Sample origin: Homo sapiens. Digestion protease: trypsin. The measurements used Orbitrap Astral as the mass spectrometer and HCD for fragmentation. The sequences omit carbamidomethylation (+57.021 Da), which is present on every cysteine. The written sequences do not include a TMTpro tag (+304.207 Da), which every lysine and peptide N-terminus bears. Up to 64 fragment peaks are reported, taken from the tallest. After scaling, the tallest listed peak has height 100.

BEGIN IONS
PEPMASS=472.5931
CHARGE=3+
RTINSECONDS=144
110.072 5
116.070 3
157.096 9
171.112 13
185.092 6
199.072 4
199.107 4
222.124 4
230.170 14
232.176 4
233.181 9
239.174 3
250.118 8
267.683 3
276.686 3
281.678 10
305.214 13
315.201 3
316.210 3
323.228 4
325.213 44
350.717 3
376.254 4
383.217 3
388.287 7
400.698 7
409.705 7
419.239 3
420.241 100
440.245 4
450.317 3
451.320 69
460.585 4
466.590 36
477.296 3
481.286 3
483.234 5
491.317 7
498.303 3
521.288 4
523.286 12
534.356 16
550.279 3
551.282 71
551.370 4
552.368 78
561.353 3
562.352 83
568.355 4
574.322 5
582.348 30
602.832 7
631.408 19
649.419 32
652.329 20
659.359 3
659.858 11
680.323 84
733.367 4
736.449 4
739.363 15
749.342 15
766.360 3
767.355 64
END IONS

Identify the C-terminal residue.
Lysine, i.e. K.

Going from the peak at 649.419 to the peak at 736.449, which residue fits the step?
The residue mass of serine (S) is 87.032, which matches the gap of 87.030.

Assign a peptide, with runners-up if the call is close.
DMESPTK [very high, 99%]

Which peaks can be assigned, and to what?
420.241 b_1; 680.323 b_3; 552.368 y_2; 551.282 b_2; 451.320 y_1; 767.355 b_4; 325.213 y_3^2; 466.590 precursor-H2O^3; 649.419 y_3; 652.329 a_3; 631.408 y_3-H2O; 534.356 y_2-H2O; 739.363 a_4; 749.342 b_4-H2O; 305.214 whole tag; 171.112 internal PT-CO; 523.286 a_2; 157.096 internal SP-CO; 185.092 internal SP; 199.107 internal PT; 736.449 y_4; 276.686 y_2^2; 267.683 y_2-H2O^2; 316.210 y_3-H2O^2

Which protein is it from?
Microtubule-associated protein 4 (MAP4, P27816), residues 277 to 283.